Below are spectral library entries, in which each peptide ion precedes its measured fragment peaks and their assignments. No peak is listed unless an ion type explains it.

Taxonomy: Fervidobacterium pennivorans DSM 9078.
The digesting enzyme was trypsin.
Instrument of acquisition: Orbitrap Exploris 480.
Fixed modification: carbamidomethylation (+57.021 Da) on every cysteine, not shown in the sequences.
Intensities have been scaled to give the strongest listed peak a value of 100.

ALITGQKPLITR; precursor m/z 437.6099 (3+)
599.39   100.00 "y5"; 157.13   82.55 "a2"; 507.31   49.41 "y9++";
175.12   39.19 "y1"; 185.13   30.58 "b2"; 727.49   21.84 "y6";
912.55   19.00 "y8"; 563.85   17.48 "y10++"
P(correct): 99%

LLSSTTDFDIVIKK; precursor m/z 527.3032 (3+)
199.18   100.00 "a2"; 129.10   62.68 "y1-H2O"; 120.08   59.74 "imm F";
275.21   26.53 "y2"; 227.18   26.05 "b2"; 147.11   25.65 "y1";
977.56   25.14 "y8"; 1078.61   23.09 "y9"; 862.55   18.83 "y7";
130.09   18.69 "y1-NH3"; 388.29   15.29 "y3"; 600.45   14.25 "y5";
715.47   14.17 "y6"; 487.36   12.25 "y4"; 1179.67   10.89 "y10"
P(correct): 99%

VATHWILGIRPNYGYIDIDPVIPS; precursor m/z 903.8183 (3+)
203.10   100.00 "y2"; 1099.58   28.63 "b19++"; 985.52   24.03 "b17++";
136.08   14.82 "imm Y"; 871.47   11.60 "b15++"; 595.30   10.92 "b5";
169.13   10.58 "int PV-CO"; 197.13   9.88 "int PV"; 708.38   9.39 "b6";
928.00   6.44 "b16++"; 1147.67   6.25 "b10"; 821.47   6.20 "b7";
409.22   5.67 "b4"; 211.14   5.28 "int IP"; 991.56   5.20 "b9";
1148.10   5.02 "b20++"; 229.12   4.77 "int ID"; 1197.63   4.40 "b21++";
1090.57   4.21 "b19-H2O++"; 567.30   4.19 "a5"; 183.15   4.08 "int IP-CO"
P(correct): 99%

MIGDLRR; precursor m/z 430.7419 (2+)
217.14   100.00 "a2"; 175.12   50.54 "y1"; 599.33   44.05 "y5-NH3";
616.35   23.95 "y5"; 365.22   22.09 "y6++"; 712.41   16.20 "y6-NH3";
444.30   13.69 "y3"; 598.34   12.32 "y5-H2O"; 245.13   10.40 "b2";
427.28   9.67 "y3-NH3"; 308.68   7.50 "y5++"; 711.43   7.17 "y6-H2O"
P(correct): 95%

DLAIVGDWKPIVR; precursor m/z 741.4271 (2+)
300.16   100.00 "b3"; 970.55   80.66 "y8"; 1069.61   74.76 "y9";
229.12   56.79 "b2"; 201.12   30.59 "a2"; 798.50   29.61 "y6";
484.32   24.54 "y4"; 413.24   19.09 "b4"; 1182.70   15.42 "y10";
159.09   14.71 "imm W"; 535.31   14.47 "y9++"; 175.12   13.35 "y1";
913.53   10.99 "y7"; 1253.74   9.22 "y11"; 185.13   8.78 "int LA";
612.42   8.34 "y5"; 627.37   8.28 "y11++"; 485.78   7.92 "y8++";
591.85   7.76 "y10++"; 157.13   7.50 "int LA-CO"
P(correct): 99%